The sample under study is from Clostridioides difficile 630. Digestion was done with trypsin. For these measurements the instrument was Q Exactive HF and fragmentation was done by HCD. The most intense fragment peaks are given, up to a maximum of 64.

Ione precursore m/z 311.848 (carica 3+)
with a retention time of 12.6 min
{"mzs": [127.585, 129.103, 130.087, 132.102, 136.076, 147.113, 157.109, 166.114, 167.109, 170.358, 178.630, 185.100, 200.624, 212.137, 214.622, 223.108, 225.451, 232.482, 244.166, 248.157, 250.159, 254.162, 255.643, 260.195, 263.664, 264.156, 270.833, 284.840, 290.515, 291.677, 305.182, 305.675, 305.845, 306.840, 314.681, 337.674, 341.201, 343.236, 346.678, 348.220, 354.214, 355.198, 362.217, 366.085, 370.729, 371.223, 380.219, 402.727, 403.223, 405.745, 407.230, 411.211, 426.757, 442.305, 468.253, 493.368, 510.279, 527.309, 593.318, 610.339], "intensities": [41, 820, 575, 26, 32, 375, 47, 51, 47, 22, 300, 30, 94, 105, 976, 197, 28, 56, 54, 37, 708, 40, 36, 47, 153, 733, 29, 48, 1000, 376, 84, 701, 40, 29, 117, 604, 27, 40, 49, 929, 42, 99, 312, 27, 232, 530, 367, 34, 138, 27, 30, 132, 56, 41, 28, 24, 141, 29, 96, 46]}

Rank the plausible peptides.
RRDVM(ox)LK (0.99)

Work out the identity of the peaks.
147.113: y1 +K, 260.195: y2 +L, 407.230: y3 +M(ox), 157.109: b2++ +RR, 214.622: b3++ +D, 527.309: b4 +V, 264.156: b4++, 337.674: b5++ +M(ox), 129.103: y1-H2O, 130.087: y1-NH3, 343.236: y3-CH4SO, 442.305: y4-CH4SO, 411.211: b3-NH3, 510.279: b4-NH3, 255.643: b4-NH3++, 610.339: b5-CH4SO, 290.515: prec-CH4SO+++, 305.845: prec-H2O+++

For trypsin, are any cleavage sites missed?
The count is 2, after R1 and R2.

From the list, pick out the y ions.
y1, y2 and y3.